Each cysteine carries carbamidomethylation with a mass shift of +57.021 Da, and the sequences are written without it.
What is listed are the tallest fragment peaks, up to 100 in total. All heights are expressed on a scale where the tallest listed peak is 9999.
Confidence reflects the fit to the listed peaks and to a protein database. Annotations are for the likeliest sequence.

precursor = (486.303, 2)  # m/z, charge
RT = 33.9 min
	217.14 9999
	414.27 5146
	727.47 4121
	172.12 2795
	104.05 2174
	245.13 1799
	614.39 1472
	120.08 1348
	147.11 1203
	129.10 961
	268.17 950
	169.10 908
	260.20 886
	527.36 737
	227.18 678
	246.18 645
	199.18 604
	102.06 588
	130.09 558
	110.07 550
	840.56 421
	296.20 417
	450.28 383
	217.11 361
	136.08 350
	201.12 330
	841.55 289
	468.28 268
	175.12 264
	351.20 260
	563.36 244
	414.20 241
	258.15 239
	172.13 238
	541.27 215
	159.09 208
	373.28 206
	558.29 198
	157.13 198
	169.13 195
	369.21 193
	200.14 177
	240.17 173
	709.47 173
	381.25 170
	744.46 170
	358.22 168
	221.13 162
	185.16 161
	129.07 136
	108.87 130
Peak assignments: y1 +K = 147.11; y2 +V = 246.18; y4 +PA = 414.27; y5 +I = 527.36; y6 +S = 614.39; y7 +L = 727.47; y8 +I = 840.56; b2 +MI = 245.13; b3 +L = 358.22; y1-H2O = 129.10; y1-NH3 = 130.09; y7-H2O = 709.47; a2 = 217.14; PA internal = 169.10; IL-CO internal = 199.18; LS internal = 201.12; IL internal = 227.18; PAV internal = 268.17; SIPA internal = 369.21; IPAV internal = 381.25; M immonium = 104.05
Rank 1: MILSIPAVK
Assignment confidence: 0.99
Modified residues: none
Theoretical neutral mass: 970.5885 Da
Intensity explained: 73%
Bonds covered: 7 of 8
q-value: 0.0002
Neutral mass: 970.591 Da
Residues whose order the peaks leave open: P6-A7

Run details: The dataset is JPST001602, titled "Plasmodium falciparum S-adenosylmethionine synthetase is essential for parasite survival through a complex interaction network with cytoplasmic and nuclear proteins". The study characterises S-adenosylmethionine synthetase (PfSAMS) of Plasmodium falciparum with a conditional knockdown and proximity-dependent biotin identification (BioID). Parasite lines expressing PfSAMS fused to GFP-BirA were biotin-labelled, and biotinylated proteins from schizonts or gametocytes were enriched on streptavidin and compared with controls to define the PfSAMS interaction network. The sample: organism: Plasmodium falciparum; strain: NF54; extract: streptavidin pull-down of biotinylated proteins; method: nanoLC-MS/MS Orbitrap Exploris 480 DDA positive mode. Protein digestion was performed with trypsin. Which fragmentation method? HCD.